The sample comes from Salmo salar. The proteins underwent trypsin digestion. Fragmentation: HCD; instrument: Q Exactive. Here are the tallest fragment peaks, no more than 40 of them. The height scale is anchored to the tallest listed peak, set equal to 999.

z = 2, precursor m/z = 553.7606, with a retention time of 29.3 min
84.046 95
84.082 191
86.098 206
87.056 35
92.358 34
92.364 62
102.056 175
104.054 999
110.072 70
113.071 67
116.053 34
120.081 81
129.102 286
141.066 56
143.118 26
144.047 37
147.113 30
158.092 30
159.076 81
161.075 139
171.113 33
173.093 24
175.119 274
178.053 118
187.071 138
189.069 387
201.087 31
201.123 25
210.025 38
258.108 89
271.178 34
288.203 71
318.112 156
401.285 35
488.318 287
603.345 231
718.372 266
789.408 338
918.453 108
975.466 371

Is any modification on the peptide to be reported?
No, none.

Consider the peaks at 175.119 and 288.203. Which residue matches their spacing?
Here the gap is 113.084, a match for leucine or isoleucine (L/I) with its residue mass of 113.084.

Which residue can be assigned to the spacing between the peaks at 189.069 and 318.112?
The match is glutamate (E): gap 129.043, residue mass 129.043.

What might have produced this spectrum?
1) MGEADDSLLR (99%)

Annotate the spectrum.
y_1 +R	175.119
y_2 +L	288.203
y_3 +L	401.285
y_4 +S	488.318
y_5 +D	603.345
y_6 +D	718.372
y_7 +A	789.408
y_8 +E	918.453
y_9 +G	975.466
b_2 +MG	189.069
b_3 +E	318.112
y_1-NH3	158.092
y_2-NH3	271.178
a_2	161.075
internal-GE-CO	159.076
internal-EA-CO	173.093
internal-GE	187.071
internal-EA	201.087
internal-SL	201.123
internal-GEA	258.108
imm(E-H2O)	84.046
imm(L/I)	86.098
imm(E)	102.056
imm(M)	104.054

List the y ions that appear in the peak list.
y1, y2, y3, y4, y5, y6, y7, y8 and y9.

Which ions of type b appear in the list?
b2 and b3.